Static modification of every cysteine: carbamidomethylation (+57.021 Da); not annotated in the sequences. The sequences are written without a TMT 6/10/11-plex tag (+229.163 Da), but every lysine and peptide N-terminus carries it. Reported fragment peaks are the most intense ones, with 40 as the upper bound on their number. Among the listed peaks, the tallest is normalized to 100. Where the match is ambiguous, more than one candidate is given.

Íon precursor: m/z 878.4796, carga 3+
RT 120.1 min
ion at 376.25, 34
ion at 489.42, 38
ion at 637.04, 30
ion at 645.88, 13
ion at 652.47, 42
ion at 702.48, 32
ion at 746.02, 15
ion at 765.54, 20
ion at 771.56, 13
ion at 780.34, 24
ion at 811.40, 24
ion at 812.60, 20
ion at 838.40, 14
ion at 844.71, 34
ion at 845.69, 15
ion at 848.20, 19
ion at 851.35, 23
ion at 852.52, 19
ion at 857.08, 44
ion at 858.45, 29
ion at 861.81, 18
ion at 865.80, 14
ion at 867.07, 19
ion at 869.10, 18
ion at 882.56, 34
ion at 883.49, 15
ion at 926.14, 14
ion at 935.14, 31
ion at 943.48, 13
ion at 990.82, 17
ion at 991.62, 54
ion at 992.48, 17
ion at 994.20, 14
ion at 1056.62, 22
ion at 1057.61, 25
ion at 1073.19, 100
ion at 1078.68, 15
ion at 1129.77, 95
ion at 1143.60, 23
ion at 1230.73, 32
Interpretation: HCGNIAPPTIISSGSM[Oxidation]LYIK
Confidence: 99%
Formula: C111[13C]8H195N27[15N]2O33S2
Bonds covered: 11 of 19
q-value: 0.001
From protein: Neuropilin-2 (NRP2, O60462)
Residues: 104-123
Species: Homo sapiens
Order not fixed by the main ion series: H1-I5, P7-I10, G14-S15
Interpreted peaks: 376.25 [y1], 489.42 [y2], 637.04 [b10-H2O++], 645.88 [b10++], 652.47 [y3], 702.48 [b11++], 746.02 [b12++], 765.54 [y4], 811.40 [b5], 861.81 [b15++], 882.56 [b6], 883.49 [b6 isotope], 926.14 [b16-H2O++], 935.14 [b16++], 991.62 [b17++], 1056.62 [y7], 1073.19 [b18++], 1129.77 [b19++], 1143.60 [y8], 1230.73 [y9]

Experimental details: Organism: Homo sapiens. Cleavage enzyme: trypsin. Instrument: Orbitrap Fusion (fragmentation by CID). Fragment masses are of low resolution, good to about 0.5 m/z.